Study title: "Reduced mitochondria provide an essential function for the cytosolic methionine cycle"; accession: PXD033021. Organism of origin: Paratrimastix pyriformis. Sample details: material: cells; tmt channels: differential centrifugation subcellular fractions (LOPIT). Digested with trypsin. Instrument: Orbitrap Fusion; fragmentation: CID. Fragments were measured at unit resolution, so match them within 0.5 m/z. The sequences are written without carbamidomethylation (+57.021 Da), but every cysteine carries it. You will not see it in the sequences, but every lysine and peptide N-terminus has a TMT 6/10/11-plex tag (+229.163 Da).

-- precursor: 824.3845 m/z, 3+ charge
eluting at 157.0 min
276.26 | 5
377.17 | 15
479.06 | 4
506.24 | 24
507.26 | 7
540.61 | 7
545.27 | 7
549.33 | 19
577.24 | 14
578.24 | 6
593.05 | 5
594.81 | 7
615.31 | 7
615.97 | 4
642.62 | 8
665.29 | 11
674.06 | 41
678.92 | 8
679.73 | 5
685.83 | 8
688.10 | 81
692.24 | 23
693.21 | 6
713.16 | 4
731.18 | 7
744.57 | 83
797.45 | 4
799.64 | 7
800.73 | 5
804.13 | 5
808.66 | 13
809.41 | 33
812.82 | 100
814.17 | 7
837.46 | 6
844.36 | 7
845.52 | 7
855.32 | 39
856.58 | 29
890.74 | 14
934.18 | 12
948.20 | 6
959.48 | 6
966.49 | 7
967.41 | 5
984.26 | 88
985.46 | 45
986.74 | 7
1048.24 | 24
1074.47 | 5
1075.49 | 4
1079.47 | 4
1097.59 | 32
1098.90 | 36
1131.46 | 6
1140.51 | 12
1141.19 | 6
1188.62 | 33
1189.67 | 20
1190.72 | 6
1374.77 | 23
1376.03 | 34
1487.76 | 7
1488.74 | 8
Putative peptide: WEWLDDGGWIEYDAETTR [99%]
Modifications: only the fixed ones | Chemical formula: C110[13C]4H156N25[15N]O36 | Calculated mass: 2470.1280 Da | Explained intensity: 64% | Bond coverage: 14 of 17 | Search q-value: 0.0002 | Protein match: Defective in cullin neddylation protein (PAPYR_403, A0ABQ8UZF0) | Location: 7-24 | Taxon: Paratrimastix pyriformis | Neutral mass: 2470.132 Da
Matched peaks:
y2: 276.26
y3: 377.17
y4: 506.24
y5: 577.24
y6: 692.24
y7: 855.32
y8: 984.26
y9: 1097.59
y9^2+: 549.33
y10^2+: 642.62
b2: 545.27
b4: 844.36
b5: 959.48
b6: 1074.47
b7: 1131.46
b8: 1188.62
b9: 1374.77
b9^2+: 688.10
b10: 1487.76
b10^2+: 744.57
b11^2+: 808.66
b12^2+: 890.74
b15^2+: 1048.24
b16^2+: 1098.90
y9-18: 1079.47
b9-18^2+: 678.92
b17-18^2+ or b17-17^2+: 1140.51
y4 isotope: 507.26
y5 isotope: 578.24
y6 isotope: 693.21
y8 isotope: 985.46
b8 isotope: 1189.67